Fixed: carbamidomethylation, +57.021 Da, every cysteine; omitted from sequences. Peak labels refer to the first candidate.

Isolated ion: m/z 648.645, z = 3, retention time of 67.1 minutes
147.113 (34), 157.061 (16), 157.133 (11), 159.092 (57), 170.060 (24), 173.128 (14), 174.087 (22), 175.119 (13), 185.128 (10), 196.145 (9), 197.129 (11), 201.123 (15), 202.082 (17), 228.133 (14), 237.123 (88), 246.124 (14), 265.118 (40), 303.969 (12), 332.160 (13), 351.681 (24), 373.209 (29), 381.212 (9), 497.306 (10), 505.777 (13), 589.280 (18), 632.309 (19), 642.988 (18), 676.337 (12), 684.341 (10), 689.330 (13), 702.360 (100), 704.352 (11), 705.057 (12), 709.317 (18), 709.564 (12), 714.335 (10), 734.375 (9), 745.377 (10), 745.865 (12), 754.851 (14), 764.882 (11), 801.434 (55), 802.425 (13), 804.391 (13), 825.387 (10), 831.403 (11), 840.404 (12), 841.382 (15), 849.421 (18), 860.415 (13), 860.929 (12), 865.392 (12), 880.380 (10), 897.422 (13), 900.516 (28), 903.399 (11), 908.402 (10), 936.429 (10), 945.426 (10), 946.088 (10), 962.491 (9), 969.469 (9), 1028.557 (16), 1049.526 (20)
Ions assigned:
ion	m/z
y1 +K	147.113
y6	702.360
y6^2+	351.681
y7 +F	849.421
y8 +L	962.491
y9 +S	1049.526
y15^2+	840.404
b2 +TY	265.118
y6-H2O	684.341
y7-H2O	831.403
a2	237.123
Top candidate: TYVGPM(+15.99)TESLFPGYHTK, 90%
PTMs: oxidation on M6
Calculated monoisotopic mass: 1942.9135 Da
Cleavages seen: 6 of 16
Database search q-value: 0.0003
Protein: procollagen-lysine 5-dioxygenase (PLOD3, F1MET0)
Apparently also in the isolation window: LGVQVVITDPEK (2+, m/z 649.37): y3 373.209, b5 497.306, y5 589.280, y7 801.434, y9 1028.557

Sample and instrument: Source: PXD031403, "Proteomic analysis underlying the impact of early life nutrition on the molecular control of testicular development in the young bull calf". Source species: Bos taurus. Enzyme: trypsin. Mass spectrometer: Q Exactive. Fragmentation method: HCD.